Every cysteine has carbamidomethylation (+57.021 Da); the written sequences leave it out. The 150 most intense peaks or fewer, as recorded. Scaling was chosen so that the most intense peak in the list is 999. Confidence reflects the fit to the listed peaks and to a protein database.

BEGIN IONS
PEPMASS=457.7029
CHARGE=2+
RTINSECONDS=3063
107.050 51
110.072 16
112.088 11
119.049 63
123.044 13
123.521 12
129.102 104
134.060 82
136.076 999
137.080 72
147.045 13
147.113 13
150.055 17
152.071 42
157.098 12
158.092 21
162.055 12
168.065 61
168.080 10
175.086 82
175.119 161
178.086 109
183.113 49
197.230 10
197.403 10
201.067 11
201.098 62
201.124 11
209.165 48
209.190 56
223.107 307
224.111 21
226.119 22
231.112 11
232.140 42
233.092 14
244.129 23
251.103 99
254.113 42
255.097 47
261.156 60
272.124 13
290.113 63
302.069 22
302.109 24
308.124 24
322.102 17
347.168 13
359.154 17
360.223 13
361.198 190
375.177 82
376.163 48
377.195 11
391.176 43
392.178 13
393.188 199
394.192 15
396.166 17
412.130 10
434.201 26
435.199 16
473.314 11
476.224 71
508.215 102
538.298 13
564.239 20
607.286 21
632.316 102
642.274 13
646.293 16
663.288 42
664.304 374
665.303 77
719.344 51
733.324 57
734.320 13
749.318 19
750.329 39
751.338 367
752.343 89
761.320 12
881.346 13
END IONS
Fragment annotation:
  136.076 Y immonium
  664.304 y5
  751.338 y6
  223.107 a2
  393.188 y2
  175.119 y1
  129.102 internal GV-28
  508.215 y3
  251.103 b2
  752.343 y6 M+1
  375.177 y2-18
  665.303 y5 M+1
  137.080 Y immonium M+1
  290.113 b3-18
  733.324 y6-18
  376.163 y2-17
  308.124 b3
  244.129 internal SGV
  226.119 internal SGV-18
  158.092 y1-17
  224.111 a2 M+1
  607.286 y4
  359.154 internal SGVD
  646.293 y5-18
  394.192 y2 M+1
  233.092 b2-18
  272.124 internal GVD
  157.098 internal GV
  112.088 R-17 immonium
Assignment: YSGVDW(diox)R (strong, 90%)
Modifications: dioxidation on W6 | Theoretical neutral mass: 913.3930 Da | Precursor mass error: -1.9 ppm | Backbone bonds with an ion: 6 of 6 | Precursor neutral mass: 913.391 Da | Residues the ladder does not order: none

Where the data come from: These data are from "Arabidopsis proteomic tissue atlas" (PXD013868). Taxon: Arabidopsis thaliana. Tissues homogenized, trypsin digested; full proteome fractionated by hydrophilic strong anion exchange (24 fractions), phosphopeptides IMAC-enriched and basic RP fractionated; native SEC (Superose 6, 80 fractions); DDA on Q Exactive HF. The sample: strain: Columbia-0; genotype: wild type. The proteins had been digested by trypsin. For these measurements the instrument was Q Exactive HF and fragmentation was done by HCD.